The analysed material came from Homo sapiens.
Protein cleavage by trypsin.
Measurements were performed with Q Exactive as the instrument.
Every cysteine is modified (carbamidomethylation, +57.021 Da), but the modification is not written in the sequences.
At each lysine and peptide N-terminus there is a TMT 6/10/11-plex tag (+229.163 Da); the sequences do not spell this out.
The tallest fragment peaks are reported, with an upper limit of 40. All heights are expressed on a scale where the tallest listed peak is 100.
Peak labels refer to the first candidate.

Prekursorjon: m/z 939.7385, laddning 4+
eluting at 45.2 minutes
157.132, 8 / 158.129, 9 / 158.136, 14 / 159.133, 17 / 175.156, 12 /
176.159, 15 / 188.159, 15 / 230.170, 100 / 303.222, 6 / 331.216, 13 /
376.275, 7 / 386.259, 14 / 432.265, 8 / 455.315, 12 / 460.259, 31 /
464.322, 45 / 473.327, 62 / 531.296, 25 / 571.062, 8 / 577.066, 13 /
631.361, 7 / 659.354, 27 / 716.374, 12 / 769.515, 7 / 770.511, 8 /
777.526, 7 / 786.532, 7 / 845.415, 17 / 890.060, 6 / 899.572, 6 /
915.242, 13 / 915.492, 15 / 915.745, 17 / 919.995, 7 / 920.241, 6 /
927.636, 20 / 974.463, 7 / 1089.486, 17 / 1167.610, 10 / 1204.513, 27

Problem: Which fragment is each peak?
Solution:
376.275 y1
473.327 y2
927.636 y4
464.322 y4²⁺
331.216 b1
460.259 b2
531.296 b3
659.354 b4
716.374 b5
845.415 b6
974.463 b7
1089.486 b8
1204.513 b9
455.315 y2-H2O
303.222 a1
432.265 a2
631.361 a4
915.242 parent-H3PO4⁴⁺
230.170 intact tag
915.492 parent-H3PO4⁴⁺ 13C
915.745 parent-H3PO4⁴⁺ 13C2

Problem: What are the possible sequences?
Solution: {"TEAQGEEDDAEGQDQDKKS[Phospho]PKPK": 0.99}